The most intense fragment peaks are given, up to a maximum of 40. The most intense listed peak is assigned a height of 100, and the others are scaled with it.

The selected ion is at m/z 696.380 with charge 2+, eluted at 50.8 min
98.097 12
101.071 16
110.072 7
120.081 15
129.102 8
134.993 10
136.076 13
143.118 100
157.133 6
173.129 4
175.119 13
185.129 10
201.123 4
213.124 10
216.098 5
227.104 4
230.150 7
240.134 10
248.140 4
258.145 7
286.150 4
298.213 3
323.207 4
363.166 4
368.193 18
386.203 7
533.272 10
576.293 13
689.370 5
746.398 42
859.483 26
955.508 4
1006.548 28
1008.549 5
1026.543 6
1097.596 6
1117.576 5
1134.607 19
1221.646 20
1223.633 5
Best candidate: [Carbamidomethyl]-ISQFLGIC[Carbamidomethyl]IQR [85%]
Bond coverage: 8 of 10
Organism: Homo sapiens
Neutral mass: 1390.745 Da
Order not shown by the fragments: C8-Q10
Fragment annotation:
mz,ion
175.119,y1
576.293,y4
689.370,y5
746.398,y6
859.483,y7
1006.548,y8
1134.607,y9
1221.646,y10
258.145,b2
386.203,b3
533.272,b4
286.150,y2-NH3
1117.576,y9-NH3
240.134,b2-H2O
368.193,b3-H2O
143.118,a1
230.150,a2
216.098,SQ internal
363.166,SQF internal
101.071,imm(Q)
120.081,imm(F)

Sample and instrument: Organism of origin: Homo sapiens. The sample: strain: HEK293T; material: cells; treatment: paclitaxel (mitotic arrest); time: mitosis; medium: DMEM with 10% fetal bovine serum; extract: anti-FLAG immunoprecipitation, in-gel digest. Proteolysis: trypsin. Acquisition details: instrument Q Exactive HF, fragmentation HCD.